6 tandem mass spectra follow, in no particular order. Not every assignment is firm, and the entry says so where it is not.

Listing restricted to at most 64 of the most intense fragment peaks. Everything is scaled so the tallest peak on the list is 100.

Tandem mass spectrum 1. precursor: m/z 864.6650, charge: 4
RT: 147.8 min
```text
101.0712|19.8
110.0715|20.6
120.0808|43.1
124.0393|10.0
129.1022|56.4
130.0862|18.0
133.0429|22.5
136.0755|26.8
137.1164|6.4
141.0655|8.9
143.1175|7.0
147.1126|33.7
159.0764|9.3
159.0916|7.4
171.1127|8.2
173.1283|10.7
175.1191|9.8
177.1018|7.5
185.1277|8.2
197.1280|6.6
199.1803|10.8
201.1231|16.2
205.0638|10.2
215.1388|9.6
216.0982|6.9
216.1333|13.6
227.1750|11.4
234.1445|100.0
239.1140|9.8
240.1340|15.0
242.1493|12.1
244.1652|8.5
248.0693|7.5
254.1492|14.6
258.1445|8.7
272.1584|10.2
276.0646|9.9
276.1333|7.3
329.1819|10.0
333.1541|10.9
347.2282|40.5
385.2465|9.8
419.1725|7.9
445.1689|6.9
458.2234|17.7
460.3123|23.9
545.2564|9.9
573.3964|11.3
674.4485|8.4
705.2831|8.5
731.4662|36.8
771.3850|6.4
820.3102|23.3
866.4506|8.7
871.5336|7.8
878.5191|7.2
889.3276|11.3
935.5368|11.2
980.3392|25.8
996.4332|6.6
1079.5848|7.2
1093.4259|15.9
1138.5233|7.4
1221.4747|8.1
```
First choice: KEAESC(cam)DC(cam)LQGFQLTHSLGGGTGSGM(ox)GTLLLSK 0.50 or KEAESC(cam)DC(cam)LQGFQLTHSLGGGTGSGM(ox)GTLLISK 0.50
Ions assigned (first sequence):
101.0712,imm(Q)
110.0715,imm(H)
120.0808,imm(F)
129.1022,y1-H2O
130.0862,y1-NH3
133.0429,imm(C(cam))
141.0655,internal GT-H2O
143.1175,internal LG-CO
147.1126,y1
159.0764,internal GT
171.1127,internal LG
173.1283,internal SL-CO
197.1280,internal LT-H2O
199.1803,internal LL-CO
201.1231,internal SL
205.0638,internal GM(ox)
215.1388,internal LT
216.0982,internal GGT
216.1333,y2-H2O
227.1750,internal LL
234.1445,y2
239.1140,internal TH
240.1340,b2-H2O
242.1493,internal LQ
248.0693,internal SC(cam)
254.1492,internal GTL-H2O
258.1445,b2
272.1584,internal GTL
276.0646,internal C(cam)D
276.1333,internal FQ
329.1819,b3
333.1541,internal QGF
347.2282,y3
385.2465,internal GTLL
458.2234,b4
460.3123,y4
545.2564,b5
573.3964,y5
674.4485,y6
705.2831,b6
731.4662,y7
820.3102,b7
980.3392,b8
996.4332,b17++
1079.5848,y11
1093.4259,b9
1221.4747,b10

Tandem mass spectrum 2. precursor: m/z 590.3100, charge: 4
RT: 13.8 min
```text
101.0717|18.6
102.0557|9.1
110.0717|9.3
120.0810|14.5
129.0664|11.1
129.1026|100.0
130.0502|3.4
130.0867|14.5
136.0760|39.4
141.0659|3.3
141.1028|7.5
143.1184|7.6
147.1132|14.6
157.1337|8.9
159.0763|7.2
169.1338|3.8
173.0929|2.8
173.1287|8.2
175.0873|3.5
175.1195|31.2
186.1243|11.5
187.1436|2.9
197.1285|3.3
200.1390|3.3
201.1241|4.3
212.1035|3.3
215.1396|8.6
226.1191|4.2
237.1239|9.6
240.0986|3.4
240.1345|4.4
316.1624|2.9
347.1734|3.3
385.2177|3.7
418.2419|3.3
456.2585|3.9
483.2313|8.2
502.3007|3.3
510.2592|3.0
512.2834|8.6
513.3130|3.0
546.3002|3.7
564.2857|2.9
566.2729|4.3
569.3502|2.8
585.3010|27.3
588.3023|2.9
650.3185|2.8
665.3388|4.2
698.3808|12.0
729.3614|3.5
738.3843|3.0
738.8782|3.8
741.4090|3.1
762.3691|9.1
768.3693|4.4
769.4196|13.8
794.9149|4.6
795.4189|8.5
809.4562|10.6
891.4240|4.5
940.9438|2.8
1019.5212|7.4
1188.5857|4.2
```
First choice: RVAEELALEQ(deam)AKKESEDQKR 0.80 or RVAEELALEQAKKESEDQKR picked at isotope +1 0.20
Ions assigned (first sequence):
101.0717,imm(Q)
102.0557,imm(E)
120.0810,b2-NH3++
175.1195,y1
385.2177,b7++
456.2585,b4
510.2592,y8++
546.3002,y4
585.3010,b5
665.3388,y11-H2O++
698.3808,b6
738.8782,y12++
762.3691,y6
769.4196,b7
795.4189,y13++
891.4240,y7
1019.5212,y8

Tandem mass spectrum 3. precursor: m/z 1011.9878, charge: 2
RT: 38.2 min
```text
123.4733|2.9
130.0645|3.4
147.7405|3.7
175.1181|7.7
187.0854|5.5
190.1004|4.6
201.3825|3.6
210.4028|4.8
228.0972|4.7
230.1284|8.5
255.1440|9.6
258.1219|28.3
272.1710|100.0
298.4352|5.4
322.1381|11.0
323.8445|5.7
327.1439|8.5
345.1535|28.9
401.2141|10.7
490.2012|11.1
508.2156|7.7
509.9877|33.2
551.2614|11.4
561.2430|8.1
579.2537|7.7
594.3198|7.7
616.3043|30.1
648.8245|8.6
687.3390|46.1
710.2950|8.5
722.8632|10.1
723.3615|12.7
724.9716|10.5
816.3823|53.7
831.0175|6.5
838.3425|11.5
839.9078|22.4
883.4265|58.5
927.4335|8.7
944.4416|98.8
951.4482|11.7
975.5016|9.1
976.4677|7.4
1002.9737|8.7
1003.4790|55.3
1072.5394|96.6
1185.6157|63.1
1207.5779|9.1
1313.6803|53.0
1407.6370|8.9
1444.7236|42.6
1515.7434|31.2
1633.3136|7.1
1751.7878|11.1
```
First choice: AWSYAMQLKQEANTEPR 0.99
Ions assigned:
175.1181,y1
230.1284,a2
255.1440,y2-NH3
258.1219,b2
272.1710,y2
322.1381,internal SYA
327.1439,b3-H2O
345.1535,b3
401.2141,y3
490.2012,b4-H2O
508.2156,b4
551.2614,a5
561.2430,b5-H2O
579.2537,b5
616.3043,y5
648.8245,y11-NH3++
687.3390,y6
710.2950,b6
722.8632,y12++
723.3615,y12++ 13C
816.3823,y7
838.3425,b7
839.9078,y14++
883.4265,y15++
944.4416,y8
951.4482,b8
976.4677,y16++
1002.9737,precursor-H2O++
1003.4790,precursor-NH3++
1072.5394,y9
1185.6157,y10
1207.5779,b10
1313.6803,y11
1444.7236,y12
1515.7434,y13
1751.7878,b15

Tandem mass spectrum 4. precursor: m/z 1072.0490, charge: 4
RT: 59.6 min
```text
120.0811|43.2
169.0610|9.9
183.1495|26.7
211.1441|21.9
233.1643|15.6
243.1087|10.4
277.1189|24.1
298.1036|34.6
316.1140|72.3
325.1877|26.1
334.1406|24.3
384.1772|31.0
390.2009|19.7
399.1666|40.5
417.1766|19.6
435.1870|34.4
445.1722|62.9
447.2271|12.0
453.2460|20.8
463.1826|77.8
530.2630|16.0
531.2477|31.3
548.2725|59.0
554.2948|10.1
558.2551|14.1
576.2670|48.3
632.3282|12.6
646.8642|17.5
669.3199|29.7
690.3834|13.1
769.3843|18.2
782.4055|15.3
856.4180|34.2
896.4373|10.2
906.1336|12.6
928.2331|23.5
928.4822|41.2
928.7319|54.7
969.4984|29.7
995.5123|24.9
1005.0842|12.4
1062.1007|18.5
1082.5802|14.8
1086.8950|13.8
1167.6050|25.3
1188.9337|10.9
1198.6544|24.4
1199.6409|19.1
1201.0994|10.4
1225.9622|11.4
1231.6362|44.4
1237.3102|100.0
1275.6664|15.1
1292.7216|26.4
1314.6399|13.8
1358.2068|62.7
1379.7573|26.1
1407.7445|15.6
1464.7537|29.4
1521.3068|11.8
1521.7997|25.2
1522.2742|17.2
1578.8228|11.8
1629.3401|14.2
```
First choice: EGEFIPLNQTDINVGFDTGDDRLFLVSPLIISHEINQ(deam)K 0.55 or EGEFIPLNQTDINVGFDTGDDRLFLVSPLIISHEIN(deam)QK 0.40
Ions assigned (first sequence):
120.0811,imm(F)
169.0610,b2-H2O
183.1495,internal IP-CO
211.1441,internal IP
243.1087,internal NQ
277.1189,internal EF
298.1036,b3-H2O
316.1140,b3
325.1877,internal PLN
334.1406,internal GEF
390.2009,y3
435.1870,a4
445.1722,b4-H2O
447.2271,internal GEFI
453.2460,internal PLNQ
463.1826,b4
548.2725,a5
554.2948,internal PLNQT
558.2551,b5-H2O
576.2670,b5
632.3282,y5
646.8642,y11++
669.3199,internal PLNQTD
690.3834,y12++
769.3843,y6
856.4180,y7
969.4984,y8
1062.1007,y18++
1082.5802,y9
1198.6544,y21++
1237.3102,y33+++
1292.7216,y11
1358.2068,y24++
1379.7573,y12
1407.7445,y25++
1464.7537,y26++
1521.3068,y27++
1521.7997,y27++ 13C
1578.8228,y28++
1629.3401,y29++

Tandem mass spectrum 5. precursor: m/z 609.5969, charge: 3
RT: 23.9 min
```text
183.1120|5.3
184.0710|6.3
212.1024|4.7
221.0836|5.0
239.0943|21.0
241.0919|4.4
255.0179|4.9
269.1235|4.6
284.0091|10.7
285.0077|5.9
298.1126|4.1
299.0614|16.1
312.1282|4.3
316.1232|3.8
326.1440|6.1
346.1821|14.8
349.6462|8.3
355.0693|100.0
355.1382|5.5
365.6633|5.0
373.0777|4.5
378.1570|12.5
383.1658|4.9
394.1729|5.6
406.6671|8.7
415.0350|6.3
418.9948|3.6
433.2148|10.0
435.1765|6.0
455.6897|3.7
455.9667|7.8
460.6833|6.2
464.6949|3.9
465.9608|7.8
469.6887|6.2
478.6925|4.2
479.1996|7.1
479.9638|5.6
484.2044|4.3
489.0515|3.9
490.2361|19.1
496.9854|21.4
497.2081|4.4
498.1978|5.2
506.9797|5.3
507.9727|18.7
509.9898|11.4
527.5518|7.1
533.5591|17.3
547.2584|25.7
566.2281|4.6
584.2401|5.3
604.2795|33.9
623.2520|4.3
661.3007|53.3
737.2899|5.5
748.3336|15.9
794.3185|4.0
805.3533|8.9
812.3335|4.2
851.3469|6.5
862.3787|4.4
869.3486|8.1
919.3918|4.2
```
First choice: (pyro)-QVPGGGGGGGSGGGGGSGGGGSGGGR 0.90
Ions assigned:
183.1120,a2
212.1024,internal PGG
269.1235,internal PGGG
326.1440,internal PGGGG
346.1821,y4
365.6633,y10-H2O++
383.1658,internal PGGGGG
394.1729,y11-H2O++
433.2148,y5
490.2361,y6
547.2584,y7
604.2795,y8
661.3007,y9
748.3336,y10
805.3533,y11
862.3787,y12
919.3918,y13

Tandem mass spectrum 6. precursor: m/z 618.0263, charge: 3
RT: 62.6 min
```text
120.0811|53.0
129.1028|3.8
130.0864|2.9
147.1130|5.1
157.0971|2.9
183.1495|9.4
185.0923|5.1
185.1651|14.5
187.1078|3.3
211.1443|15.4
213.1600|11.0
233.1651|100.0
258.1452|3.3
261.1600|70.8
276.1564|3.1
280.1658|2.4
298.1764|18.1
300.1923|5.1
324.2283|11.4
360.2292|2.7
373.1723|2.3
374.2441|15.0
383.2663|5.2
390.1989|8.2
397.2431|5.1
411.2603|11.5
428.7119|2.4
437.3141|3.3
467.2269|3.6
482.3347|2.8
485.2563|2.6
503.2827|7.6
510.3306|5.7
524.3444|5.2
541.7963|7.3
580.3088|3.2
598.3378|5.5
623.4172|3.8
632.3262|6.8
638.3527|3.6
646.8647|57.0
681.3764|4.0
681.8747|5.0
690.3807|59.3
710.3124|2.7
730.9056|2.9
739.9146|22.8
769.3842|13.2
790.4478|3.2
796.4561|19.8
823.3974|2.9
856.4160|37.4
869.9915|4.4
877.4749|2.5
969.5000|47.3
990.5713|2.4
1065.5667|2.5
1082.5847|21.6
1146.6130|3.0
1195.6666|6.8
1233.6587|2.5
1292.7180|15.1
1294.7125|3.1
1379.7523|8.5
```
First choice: LFLVSPLIISHEINQ(deam)K 0.95
Ions assigned:
120.0811,imm(F)
129.1028,y1-H2O
130.0864,y1-NH3
147.1130,y1
157.0971,internal SP-CO
183.1495,internal PL-CO
185.0923,internal SP
185.1651,internal LV-CO
187.1078,internal VS
211.1443,internal PL
213.1600,internal LV
233.1651,a2
258.1452,y2-H2O
261.1600,b2
276.1564,y2
280.1658,internal SPL-H2O
298.1764,internal SPL
300.1923,internal LVS
324.2283,internal PLI
360.2292,internal FLV
373.1723,y3-NH3
374.2441,b3
390.1989,y3
397.2431,internal LVSP
411.2603,internal SPLI
428.7119,y7++
437.3141,internal PLII
467.2269,internal ISHE
485.2563,y8++
503.2827,y4
524.3444,internal PLIIS
541.7963,y9++
598.3378,y10++
632.3262,y5
638.3527,y11-NH3++
646.8647,y11++
681.3764,y12-H2O++
681.8747,y12-H2O++ 13C
690.3807,y12++
730.9056,y13-H2O++
739.9146,y13++
769.3842,y6
796.4561,y14++
856.4160,y7
869.9915,y15++
969.5000,y8
1065.5667,y9-NH3
1082.5847,y9
1195.6666,y10
1292.7180,y11
1379.7523,y12

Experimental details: The material is from Homo sapiens. The protease used was trypsin. These are HCD spectra.